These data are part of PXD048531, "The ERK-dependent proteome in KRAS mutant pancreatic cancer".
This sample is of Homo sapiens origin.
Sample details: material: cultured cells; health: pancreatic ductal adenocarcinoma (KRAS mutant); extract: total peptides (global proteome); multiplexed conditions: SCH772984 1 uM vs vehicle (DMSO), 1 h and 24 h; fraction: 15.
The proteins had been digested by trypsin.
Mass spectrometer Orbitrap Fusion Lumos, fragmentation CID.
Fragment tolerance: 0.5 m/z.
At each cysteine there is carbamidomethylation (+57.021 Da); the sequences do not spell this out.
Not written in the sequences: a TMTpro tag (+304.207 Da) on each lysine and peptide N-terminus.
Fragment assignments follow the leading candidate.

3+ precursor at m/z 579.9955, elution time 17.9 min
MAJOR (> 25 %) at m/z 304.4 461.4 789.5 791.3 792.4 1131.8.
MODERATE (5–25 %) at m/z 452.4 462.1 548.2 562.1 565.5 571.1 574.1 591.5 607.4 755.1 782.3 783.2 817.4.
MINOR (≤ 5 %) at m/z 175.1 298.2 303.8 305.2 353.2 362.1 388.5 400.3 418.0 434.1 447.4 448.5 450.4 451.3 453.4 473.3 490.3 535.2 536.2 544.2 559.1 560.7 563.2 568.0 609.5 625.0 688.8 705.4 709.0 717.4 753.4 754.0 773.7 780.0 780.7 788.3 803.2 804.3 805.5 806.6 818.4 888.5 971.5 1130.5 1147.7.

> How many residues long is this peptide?
Residues: 11.

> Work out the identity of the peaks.
607.4: y2 +KR | 304.4: y2 2+ | 461.4: y6 2+ | 1147.7: y8 +PE | 625.0: y9 2+ +T | 490.3: b2 +GQ | 591.5: b3 +T | 817.4: b5 +PE | 888.5: b6 +A | 1131.8: b9 +GAD | 782.3: b10 2+ +K | 705.4: y3-NH3 | 452.4: y6-H2O 2+ | 565.5: y8-H2O 2+ | 818.4: b5 isotope

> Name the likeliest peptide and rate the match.
GQTPEAGADKR
Certainty: very strong
Could also be: -